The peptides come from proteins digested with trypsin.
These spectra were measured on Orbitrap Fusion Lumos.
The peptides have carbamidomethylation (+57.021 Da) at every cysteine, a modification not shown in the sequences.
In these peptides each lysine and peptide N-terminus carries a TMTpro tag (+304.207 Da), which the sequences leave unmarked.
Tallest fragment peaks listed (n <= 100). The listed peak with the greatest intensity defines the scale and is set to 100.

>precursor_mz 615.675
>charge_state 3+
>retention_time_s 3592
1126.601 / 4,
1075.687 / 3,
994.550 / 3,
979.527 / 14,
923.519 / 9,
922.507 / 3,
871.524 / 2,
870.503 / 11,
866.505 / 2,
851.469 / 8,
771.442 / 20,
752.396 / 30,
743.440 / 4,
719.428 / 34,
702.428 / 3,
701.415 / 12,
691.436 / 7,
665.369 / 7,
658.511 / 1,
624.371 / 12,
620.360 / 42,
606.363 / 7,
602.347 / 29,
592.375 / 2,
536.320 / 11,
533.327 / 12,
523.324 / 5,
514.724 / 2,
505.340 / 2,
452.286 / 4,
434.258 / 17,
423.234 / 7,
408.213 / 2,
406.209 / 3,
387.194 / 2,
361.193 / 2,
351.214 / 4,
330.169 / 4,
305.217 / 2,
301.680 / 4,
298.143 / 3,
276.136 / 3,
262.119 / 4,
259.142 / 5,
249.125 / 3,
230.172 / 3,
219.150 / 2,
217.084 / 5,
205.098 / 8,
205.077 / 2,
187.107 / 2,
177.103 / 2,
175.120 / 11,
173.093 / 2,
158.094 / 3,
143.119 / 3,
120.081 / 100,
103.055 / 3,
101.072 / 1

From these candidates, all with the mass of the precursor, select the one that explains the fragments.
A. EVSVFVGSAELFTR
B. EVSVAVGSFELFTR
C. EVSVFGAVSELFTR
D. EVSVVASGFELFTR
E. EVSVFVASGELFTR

C, EVSVFGAVSELFTR.

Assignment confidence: 0.99
Annotation: 120.081 immonium F, 620.360 b3, 719.428 b4, 752.396 y6, 602.347 b3-H2O, 434.258 b1, 979.527 y9, 701.415 b4-H2O, 533.327 b2, 536.320 y4, 175.120 y1, 923.519 b6, 205.098 FG internal, 851.469 y7, 691.436 a4, 665.369 y5, 423.234 y3, 259.142 y2-NH3, 217.084 SE internal, 330.169 SEL internal, 1126.601 y10, 276.136 FGA internal, 158.094 y1-NH3, 249.125 FT internal, 994.550 b7, 922.507 y8, 406.209 y3-NH3, 177.103 FG-CO internal, 866.505 b5, 187.107 VS internal, 305.217 whole tag